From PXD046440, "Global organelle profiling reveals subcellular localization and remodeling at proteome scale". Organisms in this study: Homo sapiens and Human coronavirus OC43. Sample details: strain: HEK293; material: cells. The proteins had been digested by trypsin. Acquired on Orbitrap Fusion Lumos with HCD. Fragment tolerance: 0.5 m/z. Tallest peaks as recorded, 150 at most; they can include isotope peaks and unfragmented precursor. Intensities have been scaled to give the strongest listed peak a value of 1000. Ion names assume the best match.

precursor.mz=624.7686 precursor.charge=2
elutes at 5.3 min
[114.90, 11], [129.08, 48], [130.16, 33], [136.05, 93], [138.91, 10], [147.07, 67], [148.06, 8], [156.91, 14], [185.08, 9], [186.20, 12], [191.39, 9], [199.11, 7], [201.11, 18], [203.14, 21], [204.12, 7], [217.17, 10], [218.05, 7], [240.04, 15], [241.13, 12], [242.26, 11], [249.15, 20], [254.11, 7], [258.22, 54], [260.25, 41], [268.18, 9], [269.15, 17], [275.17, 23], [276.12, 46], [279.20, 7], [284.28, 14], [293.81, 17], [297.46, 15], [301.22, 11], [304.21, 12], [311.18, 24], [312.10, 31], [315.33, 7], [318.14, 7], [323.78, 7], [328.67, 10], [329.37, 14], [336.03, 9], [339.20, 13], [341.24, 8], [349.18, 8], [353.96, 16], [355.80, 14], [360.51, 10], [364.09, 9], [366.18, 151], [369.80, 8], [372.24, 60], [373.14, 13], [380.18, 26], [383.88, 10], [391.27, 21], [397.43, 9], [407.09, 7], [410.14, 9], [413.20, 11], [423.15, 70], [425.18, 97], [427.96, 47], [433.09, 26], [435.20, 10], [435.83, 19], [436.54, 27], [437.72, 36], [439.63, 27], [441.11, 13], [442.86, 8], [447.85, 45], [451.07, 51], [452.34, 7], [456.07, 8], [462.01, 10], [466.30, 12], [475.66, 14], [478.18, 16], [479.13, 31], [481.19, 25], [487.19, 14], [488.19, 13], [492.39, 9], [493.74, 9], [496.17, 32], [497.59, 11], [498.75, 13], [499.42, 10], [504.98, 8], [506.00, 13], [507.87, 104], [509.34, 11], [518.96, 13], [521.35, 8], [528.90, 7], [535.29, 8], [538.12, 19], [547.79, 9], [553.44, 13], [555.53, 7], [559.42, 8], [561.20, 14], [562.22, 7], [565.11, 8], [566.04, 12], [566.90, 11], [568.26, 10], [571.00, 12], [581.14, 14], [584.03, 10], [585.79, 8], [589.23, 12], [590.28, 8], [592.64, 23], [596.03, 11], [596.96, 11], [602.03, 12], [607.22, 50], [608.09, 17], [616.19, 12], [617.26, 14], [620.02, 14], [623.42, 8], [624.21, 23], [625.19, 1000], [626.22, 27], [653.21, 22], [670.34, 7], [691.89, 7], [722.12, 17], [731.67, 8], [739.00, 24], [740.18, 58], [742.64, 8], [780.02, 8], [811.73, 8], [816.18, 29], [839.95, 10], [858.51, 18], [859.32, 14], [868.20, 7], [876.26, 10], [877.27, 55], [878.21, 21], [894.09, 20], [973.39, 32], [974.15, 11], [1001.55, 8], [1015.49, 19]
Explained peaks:
| m/z | ion |
|---|---|
| 147.07 | y1 |
| 276.12 | y2 |
| 391.27 | y3 |
| 506.00 | y4 |
| 653.21 | y5 |
| 740.18 | y6 |
| 877.27 | y7 |
| 507.87 | y8^2 |
| 589.23 | y9^2 |
| 372.24 | b3 |
| 509.34 | b4 |
| 858.51 | b7 |
| 973.39 | b8 |
| 129.08 | y1-H2O |
| 217.17 | b2-H2O |
| 481.19 | a4 |
| 136.05 | immonium Y |
| 373.14 | b3 13C |
| 878.21 | y7 13C |
Best candidate: AYHHSFDDEK
Posterior probability: 99%
Close rivals: -
Mods: none
Mass error: +1.5 ppm
Explained intensity: 19%
Bonds covered: 9 of 9
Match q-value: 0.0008
Protein match: 3'-5' RNA helicase YTHDC2 (YTHDC2, Q9H6S0)
Protein's organism: Homo sapiens